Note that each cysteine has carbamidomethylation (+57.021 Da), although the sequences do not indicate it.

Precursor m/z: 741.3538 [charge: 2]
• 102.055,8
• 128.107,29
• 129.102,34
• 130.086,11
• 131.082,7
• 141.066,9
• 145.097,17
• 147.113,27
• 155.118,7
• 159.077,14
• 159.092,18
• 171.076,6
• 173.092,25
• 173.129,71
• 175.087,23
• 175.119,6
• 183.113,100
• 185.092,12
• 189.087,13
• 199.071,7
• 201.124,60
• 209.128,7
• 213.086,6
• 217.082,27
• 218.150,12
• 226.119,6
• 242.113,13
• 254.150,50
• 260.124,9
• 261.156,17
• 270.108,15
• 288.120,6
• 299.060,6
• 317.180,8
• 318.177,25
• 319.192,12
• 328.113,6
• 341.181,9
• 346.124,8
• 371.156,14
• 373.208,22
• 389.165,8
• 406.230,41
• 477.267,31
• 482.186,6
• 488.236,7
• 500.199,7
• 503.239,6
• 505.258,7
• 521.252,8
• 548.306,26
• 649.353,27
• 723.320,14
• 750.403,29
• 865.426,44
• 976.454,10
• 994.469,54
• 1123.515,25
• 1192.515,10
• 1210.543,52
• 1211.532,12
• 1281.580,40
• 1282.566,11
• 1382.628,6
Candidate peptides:
* VTASEEDTTAASTAK 99%
Mods: none
Elemental formula: C59H100N16O28
Intensity explained: 76%
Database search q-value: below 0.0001
Source protein: Endoplasmin homolog (enpl-1, Q22235)
Species: Caenorhabditis elegans
Observed mass: 1480.693 Da
Ion assignments:
102.055  immonium E
129.102  y1-H2O
130.086  y1-NH3
131.082  internal AS-CO
141.066  internal AS-H2O
145.097  internal TA-CO
147.113  y1
159.077  internal AS
171.076  internal ST-H2O
173.092  internal TA
173.129  a2
183.113  b2-H2O
189.087  internal ST
199.071  internal SE-H2O
201.124  b2
217.082  internal SE
218.150  y2
242.113  internal TAS-H2O
254.150  b3-H2O
260.124  internal TAS
270.108  internal ASE-H2O
288.120  internal ASE
328.113  internal SEE-H2O
341.181  b4-H2O
346.124  internal SEE
389.165  internal TASE
406.230  y4
477.267  y5
488.236  b5
548.306  y6
649.353  y7
750.403  y8
865.426  y9
976.454  y10-H2O
994.469  y10
1123.515  y11
1210.543  y12
1281.580  y13
1382.628  y14

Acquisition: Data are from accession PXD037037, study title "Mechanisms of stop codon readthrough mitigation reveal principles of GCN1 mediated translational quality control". The study's record names Caenorhabditis elegans and Homo sapiens. Protein digestion was performed with trypsin. The instrument was Q Exactive HF, and the fragmentation method was HCD.